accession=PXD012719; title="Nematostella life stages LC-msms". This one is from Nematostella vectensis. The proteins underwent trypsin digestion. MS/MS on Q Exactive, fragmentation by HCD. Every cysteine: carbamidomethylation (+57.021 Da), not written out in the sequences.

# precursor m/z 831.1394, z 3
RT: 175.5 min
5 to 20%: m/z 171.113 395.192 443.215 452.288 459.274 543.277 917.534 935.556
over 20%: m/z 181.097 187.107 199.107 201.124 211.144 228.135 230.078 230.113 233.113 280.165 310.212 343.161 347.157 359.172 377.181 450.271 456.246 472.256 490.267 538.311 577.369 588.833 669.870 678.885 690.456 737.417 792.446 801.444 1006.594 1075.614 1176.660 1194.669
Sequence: IPVPGILGTSASTPTVAGIVSLLNDV (fairly confident, 90%)
Elemental formula: C112H191N27O36
Calculated mass: 2490.3945 Da
Bond coverage: 9 of 25
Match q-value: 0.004
Protein: Tripeptidyl-peptidase 1 (NEMVEDRAFT_v1g242624, A7S3J9)
Location: 484-509
Neutral mass: 2490.396 Da
Order not fixed by the main ion series: I1-P2, P4-I6, G8-S10, S12-T13, P14-L23, D25-V26
Peak labels:
mz,ion
211.144,b2
228.135,int VAG
233.113,y2
310.212,b3
343.161,int LND
347.157,y3
443.215,y4-NH3
456.246,int LLND
577.369,b6
690.456,b7
935.556,b10
1006.594,b11
1075.614,b12-H2O
1176.660,b13-H2O
1194.669,b13